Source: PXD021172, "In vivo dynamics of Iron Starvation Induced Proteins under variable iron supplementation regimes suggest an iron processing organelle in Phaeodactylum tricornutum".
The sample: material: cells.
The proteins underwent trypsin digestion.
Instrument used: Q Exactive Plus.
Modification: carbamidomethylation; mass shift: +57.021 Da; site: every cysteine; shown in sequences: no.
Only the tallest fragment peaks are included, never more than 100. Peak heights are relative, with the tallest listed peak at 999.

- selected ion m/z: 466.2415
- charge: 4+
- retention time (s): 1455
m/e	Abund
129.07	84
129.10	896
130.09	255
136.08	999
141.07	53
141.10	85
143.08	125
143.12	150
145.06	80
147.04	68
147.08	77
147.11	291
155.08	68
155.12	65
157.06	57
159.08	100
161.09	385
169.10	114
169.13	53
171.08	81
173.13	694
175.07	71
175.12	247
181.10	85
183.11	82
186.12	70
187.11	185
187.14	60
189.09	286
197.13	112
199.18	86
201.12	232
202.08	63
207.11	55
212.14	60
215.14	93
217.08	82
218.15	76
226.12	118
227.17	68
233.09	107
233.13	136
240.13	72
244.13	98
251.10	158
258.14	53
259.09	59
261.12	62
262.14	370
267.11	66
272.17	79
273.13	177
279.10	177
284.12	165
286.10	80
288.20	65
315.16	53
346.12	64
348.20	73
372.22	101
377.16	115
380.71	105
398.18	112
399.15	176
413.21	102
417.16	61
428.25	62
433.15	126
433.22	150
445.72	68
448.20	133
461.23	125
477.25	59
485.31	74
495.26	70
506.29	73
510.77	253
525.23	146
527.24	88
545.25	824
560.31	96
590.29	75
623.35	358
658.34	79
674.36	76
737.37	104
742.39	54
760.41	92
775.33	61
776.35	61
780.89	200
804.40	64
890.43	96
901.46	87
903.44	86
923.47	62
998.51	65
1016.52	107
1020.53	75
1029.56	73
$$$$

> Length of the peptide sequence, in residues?
Residue count: 17.

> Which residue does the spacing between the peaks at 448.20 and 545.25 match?
The residue mass of proline (P) is 97.05, which matches the gap of 97.05.

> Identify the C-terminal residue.
K (lysine).

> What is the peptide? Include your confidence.
TSISSEEVKDKIPADDK
Assignment confidence: 0.99
Not ruled out: n/a

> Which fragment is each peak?
147.11  y1
262.14  y2
377.16  y3
448.20  y4
545.25  y5
273.13  y5++
658.34  y6
901.46  y8
1029.56  y9
737.37  y13++
780.89  y14++
189.09  b2
129.10  y1-H2O
130.09  y1-NH3
244.13  y2-H2O
527.24  y5-H2O
171.08  b2-H2O
161.09  a2
284.12  internal-PAD
346.12  internal-SEE
372.22  internal-KDK
399.15  internal-PADD
433.15  internal-SSEE
485.31  internal-KDKI

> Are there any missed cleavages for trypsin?
The number of missed sites is 2: after K9 and K11.

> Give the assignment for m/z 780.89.
The peak at m/z 780.89 is the ion y14++, which here means the last 14 residues (SSEEVKDKIPADDK), charge 2+.

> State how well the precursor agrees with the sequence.
The calculated value is m/z 466.2402, and the resulting error is +2.8 ppm.